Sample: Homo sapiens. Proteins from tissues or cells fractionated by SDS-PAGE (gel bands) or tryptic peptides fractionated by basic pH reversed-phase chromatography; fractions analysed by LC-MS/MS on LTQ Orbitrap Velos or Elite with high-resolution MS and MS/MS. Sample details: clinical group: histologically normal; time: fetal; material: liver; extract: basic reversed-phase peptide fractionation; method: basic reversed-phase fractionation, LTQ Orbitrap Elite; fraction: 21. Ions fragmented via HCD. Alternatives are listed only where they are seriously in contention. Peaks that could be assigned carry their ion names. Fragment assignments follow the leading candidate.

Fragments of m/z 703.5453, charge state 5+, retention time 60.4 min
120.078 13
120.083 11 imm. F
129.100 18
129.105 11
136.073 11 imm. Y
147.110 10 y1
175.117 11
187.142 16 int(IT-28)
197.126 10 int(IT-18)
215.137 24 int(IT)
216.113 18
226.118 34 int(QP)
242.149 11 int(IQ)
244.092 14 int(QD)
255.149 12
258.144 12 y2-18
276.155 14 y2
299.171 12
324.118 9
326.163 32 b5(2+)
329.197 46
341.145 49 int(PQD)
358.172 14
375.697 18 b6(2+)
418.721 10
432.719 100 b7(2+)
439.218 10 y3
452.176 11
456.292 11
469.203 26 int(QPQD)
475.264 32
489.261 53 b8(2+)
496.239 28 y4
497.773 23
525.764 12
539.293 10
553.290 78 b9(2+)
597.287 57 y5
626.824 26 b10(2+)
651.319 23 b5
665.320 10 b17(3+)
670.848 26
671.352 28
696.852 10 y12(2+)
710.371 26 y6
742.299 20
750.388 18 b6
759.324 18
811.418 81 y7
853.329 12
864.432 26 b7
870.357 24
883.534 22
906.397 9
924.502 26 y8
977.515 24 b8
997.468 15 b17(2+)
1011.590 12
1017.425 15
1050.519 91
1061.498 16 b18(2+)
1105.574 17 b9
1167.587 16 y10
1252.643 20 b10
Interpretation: RLEHDVNIQFPDKDDGNQPQDQITITGYEK
Match confidence: 99%
PTMs: none
Elemental formula: C151H233N43O54
Calculated mass: 3512.6808 Da
Protein's organism: Homo sapiens
Precursor neutral mass: 3512.690 Da